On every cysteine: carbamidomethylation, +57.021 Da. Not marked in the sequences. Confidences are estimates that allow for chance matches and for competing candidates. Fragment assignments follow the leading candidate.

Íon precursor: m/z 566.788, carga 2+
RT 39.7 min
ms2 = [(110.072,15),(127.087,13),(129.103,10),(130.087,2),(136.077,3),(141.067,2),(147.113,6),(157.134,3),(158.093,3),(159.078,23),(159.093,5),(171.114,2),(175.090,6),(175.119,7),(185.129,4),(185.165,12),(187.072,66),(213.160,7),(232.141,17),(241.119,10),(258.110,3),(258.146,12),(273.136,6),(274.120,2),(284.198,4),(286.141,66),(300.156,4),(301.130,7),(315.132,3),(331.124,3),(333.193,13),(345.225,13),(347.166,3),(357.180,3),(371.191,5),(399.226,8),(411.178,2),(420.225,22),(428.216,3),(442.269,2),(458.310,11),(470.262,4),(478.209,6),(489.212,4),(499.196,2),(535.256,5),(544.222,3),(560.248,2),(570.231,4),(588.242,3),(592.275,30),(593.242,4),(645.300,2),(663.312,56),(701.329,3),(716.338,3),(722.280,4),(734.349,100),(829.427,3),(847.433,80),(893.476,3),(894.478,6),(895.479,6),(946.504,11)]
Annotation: 147.113 [y1], 333.193 [y2], 420.225 [y3], 535.256 [y4], 592.275 [y5], 663.312 [y6], 734.349 [y7], 847.433 [y8], 946.504 [y9], 187.072 [b2], 286.141 [b3], 399.226 [b4], 470.262 [b5], 129.103 [y1-H2O], 130.087 [y1-NH3], 645.300 [y6-H2O], 716.338 [y7-H2O], 829.427 [y8-H2O], 159.078 [a2], 258.146 [a3], 442.269 [a5], 157.134 [internal LA-CO], 171.114 [internal AV], 185.129 [internal LA], 185.165 [internal VL-CO], 213.160 [internal VL], 274.120 [internal SW], 284.198 [internal AVL], 315.132 [internal AAGD], 331.124 [internal AGDS], 159.093 [immonium W]
Peptide call: DAVLAAGDSWK
Reliability: very high
Calculated mass: 1131.5560 Da | Share of listed intensity explained: 75% | Observed mass: 1131.561 Da | Stretches of unproven order: D1-A2

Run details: Biological source: Homo sapiens. MS/MS fragmentation: HCD.